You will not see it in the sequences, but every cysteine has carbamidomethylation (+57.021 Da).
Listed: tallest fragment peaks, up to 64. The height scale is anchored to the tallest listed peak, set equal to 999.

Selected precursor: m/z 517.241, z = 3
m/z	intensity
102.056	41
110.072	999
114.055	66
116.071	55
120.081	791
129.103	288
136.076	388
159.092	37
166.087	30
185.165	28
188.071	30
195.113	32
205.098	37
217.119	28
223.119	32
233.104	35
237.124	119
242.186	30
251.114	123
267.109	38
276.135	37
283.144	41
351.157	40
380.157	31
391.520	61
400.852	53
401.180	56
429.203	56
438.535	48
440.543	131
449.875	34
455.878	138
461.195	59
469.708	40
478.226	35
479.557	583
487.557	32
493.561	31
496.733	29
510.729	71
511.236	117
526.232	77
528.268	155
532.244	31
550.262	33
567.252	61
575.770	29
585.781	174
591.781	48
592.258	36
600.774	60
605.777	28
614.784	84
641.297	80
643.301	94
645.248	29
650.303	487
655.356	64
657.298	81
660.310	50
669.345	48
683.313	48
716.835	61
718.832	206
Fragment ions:
- 237.12: y2 +FA
- 655.36: y5 +RVY
- 528.27: y8²⁺ +RED
- 585.78: y9²⁺ +D
- 650.30: y10²⁺ +E
- 718.83: y11²⁺ +H
- 479.56: y11³⁺
- 114.06: b1 +[+42.0106]-A
- 251.11: b2 +H
- 380.16: b3 +E
- 526.23: b8²⁺
- 575.77: b9²⁺ +V
- 657.30: b10²⁺ +Y
- 641.30: y10-H2O²⁺
- 233.10: b2-H2O
- 567.25: b9-NH3²⁺
- 223.12: a2
- 511.24: prec-H2O³⁺
- 267.11: internal-HE
- 401.18: internal-EDR
- 102.06: imm. E
- 110.07: imm. H
- 120.08: imm. F
- 136.08: imm. Y
Best candidate: [+42.0106]-AHEDREDRVYFA (almost certain)
Explained intensity: 69%
Stretches of unproven order: R5-D7, F11-A12

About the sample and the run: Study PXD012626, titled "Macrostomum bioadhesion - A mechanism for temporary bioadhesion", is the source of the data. Species: Macrostomum lignano. Conditions of this sample: strain: DV1; material: tail tissue; extract: deglycosylated. The protease used was Lys-N. Measured on Q Exactive (HCD).